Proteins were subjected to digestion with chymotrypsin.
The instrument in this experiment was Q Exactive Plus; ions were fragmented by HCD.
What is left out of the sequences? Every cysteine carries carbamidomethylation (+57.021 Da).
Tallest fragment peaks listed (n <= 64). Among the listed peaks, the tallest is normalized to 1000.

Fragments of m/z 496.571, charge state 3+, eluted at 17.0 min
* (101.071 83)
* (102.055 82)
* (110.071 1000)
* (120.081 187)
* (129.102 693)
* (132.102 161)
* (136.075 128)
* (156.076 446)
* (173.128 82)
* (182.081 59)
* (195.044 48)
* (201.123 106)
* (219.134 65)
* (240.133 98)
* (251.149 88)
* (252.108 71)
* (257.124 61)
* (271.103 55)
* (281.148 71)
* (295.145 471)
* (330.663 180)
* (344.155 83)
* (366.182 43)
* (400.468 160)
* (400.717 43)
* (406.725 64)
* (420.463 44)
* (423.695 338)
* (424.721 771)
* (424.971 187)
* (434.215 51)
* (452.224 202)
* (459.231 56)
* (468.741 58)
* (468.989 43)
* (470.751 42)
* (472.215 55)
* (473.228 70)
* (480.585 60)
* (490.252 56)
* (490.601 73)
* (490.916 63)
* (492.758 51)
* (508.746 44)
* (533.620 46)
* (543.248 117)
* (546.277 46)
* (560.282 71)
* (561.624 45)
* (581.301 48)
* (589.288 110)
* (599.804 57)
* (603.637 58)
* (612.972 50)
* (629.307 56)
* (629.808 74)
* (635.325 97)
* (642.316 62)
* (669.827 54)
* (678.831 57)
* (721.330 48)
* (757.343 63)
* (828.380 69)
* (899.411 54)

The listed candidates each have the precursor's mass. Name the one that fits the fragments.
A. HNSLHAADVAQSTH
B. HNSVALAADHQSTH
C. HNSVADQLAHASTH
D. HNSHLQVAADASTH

A; HNSLHAADVAQSTH. Looking at matched b and y ions, we get 18 for A, 6 for B, 4 for C and 7 for D.

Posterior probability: 0.99
Ion assignments: {"101.071": "imm Q", "110.071": "imm H", "156.076": "y1", "173.128": "SL-CO internal", "201.123": "SL internal", "251.149": "LH internal", "252.108": "b2", "257.124": "y2", "295.145": "b5^2+", "330.663": "b6^2+", "344.155": "y3", "366.182": "b7^2+", "423.695": "b8^2+", "434.215": "b4-H2O", "452.224": "b4", "472.215": "y4", "473.228": "b9^2+", "508.746": "b10^2+", "543.248": "y5", "589.288": "b5", "642.316": "y6", "757.343": "y7", "828.380": "y8", "899.411": "y9"}